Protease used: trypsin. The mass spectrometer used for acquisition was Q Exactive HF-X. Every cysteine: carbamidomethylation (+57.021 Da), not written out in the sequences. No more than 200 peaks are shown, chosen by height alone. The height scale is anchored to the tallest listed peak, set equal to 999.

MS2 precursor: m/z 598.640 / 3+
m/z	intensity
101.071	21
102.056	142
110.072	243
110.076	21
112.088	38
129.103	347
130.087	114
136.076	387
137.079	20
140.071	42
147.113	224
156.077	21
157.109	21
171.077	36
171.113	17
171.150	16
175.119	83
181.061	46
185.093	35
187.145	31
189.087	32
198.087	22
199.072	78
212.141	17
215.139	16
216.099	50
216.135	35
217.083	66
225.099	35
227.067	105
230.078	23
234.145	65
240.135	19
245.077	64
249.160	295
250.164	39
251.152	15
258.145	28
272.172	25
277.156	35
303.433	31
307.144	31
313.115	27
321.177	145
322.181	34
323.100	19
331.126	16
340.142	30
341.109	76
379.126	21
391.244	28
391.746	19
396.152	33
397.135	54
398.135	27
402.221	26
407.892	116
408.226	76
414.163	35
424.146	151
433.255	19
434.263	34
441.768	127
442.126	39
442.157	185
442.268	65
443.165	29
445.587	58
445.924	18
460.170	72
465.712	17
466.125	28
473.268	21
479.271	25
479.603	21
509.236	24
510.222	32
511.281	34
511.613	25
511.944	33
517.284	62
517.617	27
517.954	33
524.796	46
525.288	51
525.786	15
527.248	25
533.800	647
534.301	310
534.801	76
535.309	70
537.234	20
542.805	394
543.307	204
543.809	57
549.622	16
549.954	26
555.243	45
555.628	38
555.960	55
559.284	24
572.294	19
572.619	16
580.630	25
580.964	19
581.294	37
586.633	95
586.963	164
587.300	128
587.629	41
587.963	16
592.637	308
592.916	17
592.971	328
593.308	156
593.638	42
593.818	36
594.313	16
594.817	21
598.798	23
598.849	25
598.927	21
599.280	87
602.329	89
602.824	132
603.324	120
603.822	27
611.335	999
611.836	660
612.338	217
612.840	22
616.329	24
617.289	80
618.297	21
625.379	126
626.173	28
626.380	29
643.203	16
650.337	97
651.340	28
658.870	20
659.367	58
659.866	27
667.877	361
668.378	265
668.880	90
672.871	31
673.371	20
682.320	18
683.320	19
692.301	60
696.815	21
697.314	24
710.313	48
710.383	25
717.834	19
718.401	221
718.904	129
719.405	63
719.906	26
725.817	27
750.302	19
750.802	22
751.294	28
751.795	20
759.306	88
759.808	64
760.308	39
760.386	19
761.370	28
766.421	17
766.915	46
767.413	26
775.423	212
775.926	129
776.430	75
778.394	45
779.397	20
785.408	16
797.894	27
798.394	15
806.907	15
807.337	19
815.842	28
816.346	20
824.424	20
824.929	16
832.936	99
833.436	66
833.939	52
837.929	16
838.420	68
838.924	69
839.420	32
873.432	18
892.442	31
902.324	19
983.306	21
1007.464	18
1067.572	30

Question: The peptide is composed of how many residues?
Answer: Number of residues: 14.

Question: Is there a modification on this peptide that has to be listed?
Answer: Yes, this peptide has oxidation on W7.

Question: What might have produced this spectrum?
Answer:
1) EDNTIHW[Oxidation]TRPQKPR (90%)

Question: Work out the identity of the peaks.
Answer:
611.335	y9++
611.836	y9++ isotope
533.800	y8-H2O++
542.805	y8++
667.877	y10++
592.971	prec-H2O+++ isotope
534.301	y8-H2O++ isotope
592.637	prec-H2O+++
668.378	y10++ isotope
110.072	immonium H
718.401	y11++
612.338	y9++ 2nd isotope
775.423	y12++
543.307	y8++ isotope
442.157	b4-H2O+
593.308	prec-H2O+++ 2nd isotope
102.056	a1+
602.824	y9-NH3++
718.904	y11++ isotope
775.926	y12++ isotope
441.768	y7++
625.379	y5+
603.324	y9-NH3++ isotope
227.067	b2-H2O+
832.936	y13++
668.880	y10++ 2nd isotope
602.329	y9-H2O++
175.119	y1+
341.109	b3-H2O+
534.801	y8-H2O++ 2nd isotope
776.430	y12++ 2nd isotope
460.170	b4+
217.083	a2+
833.436	y13++ isotope
442.268	y7++ isotope
245.077	b2+
719.405	y11++ 2nd isotope
517.284	y12+++
692.301	b6-H2O+
659.367	y10-NH3++
543.809	y8++ 2nd isotope
555.960	y13+++ isotope
833.939	y13++ 2nd isotope
216.099	int. NT
710.313	b6+
766.915	y12-NH3++
555.243	b5-H2O+
593.638	prec-H2O+++ 3rd isotope
555.628	y13+++
112.088	immonium R-NH3
517.954	y12+++ 2nd isotope
187.145	int. TI-CO
340.142	int. HW[Oxidation]
1067.572	y8-NH3+
626.380	y5+ isotope
391.244	y6++
659.866	y10-NH3++ isotope
603.822	y9-NH3++ 2nd isotope
517.617	y12+++ isotope
719.906	y11++ 3rd isotope
767.413	y12-NH3++ isotope
272.172	y2+
479.271	y11+++
230.078	int. DN
198.087	int. NT-H2O
612.840	y9++ 3rd isotope
101.071	immonium Q
157.109	y1-H2O+
479.603	y11+++ isotope
824.424	y13-NH3++
658.870	y10-H2O++
391.746	y6++ isotope
433.255	y7-NH3++
682.320	a6+
766.421	y12-H2O++
331.126	a3+
215.139	int. TI
824.929	y13-NH3++ isotope
251.152	int. IH